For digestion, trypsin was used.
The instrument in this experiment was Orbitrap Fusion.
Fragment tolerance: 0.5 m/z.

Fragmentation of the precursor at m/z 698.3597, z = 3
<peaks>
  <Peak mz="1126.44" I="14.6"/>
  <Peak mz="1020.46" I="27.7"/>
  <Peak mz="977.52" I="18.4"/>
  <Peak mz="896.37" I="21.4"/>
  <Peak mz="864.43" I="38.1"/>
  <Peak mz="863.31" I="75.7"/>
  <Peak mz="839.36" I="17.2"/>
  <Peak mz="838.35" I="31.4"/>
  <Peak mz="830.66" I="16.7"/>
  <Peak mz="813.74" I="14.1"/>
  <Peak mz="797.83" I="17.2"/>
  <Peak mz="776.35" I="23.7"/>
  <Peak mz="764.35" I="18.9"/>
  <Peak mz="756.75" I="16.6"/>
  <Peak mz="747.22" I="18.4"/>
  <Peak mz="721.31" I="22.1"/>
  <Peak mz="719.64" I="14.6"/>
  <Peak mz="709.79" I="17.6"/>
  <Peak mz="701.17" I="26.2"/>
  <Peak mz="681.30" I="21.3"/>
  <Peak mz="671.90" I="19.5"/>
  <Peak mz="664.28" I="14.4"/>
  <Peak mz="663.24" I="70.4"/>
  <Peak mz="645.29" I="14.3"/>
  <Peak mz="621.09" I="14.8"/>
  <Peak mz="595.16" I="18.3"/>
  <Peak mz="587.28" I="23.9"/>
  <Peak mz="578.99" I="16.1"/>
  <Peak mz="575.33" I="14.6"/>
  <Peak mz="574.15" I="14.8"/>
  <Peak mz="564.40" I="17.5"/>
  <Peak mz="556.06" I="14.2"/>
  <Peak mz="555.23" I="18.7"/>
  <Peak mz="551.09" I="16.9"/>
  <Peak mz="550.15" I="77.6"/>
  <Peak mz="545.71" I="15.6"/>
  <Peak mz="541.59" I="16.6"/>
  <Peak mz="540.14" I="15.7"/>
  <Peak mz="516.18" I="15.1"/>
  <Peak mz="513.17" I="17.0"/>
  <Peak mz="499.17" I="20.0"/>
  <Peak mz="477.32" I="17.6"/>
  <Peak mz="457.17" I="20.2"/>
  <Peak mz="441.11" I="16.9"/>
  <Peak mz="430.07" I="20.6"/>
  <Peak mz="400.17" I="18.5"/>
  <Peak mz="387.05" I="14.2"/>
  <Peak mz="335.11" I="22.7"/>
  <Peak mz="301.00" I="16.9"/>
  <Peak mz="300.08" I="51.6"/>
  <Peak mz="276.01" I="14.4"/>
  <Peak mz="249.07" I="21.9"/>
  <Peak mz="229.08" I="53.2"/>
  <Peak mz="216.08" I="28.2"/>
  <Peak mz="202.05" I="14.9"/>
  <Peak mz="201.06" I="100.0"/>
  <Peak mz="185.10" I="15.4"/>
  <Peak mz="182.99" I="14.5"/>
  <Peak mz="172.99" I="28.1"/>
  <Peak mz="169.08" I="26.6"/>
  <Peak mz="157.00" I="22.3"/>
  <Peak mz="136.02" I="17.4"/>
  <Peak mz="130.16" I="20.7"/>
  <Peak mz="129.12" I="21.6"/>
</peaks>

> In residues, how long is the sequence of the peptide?
It has 20 residues.

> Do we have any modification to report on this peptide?
No, there is none to report.

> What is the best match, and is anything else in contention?
  DIAVTNSEADTISILTNTSK - 99%

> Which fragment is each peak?
201.06: a2
216.08: y2-18
229.08: b2
300.08: b3
335.11: y3
550.15: y5
551.09: y5 M+1
645.29: y6-18
663.24: y6
664.28: y6 M+1
701.17: b7
776.35: y7
797.83: y15^2+
863.31: y8
864.43: y8 M+1

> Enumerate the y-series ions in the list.
y3, y5, y6, y7, y8 and y15.

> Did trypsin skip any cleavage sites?
Zero.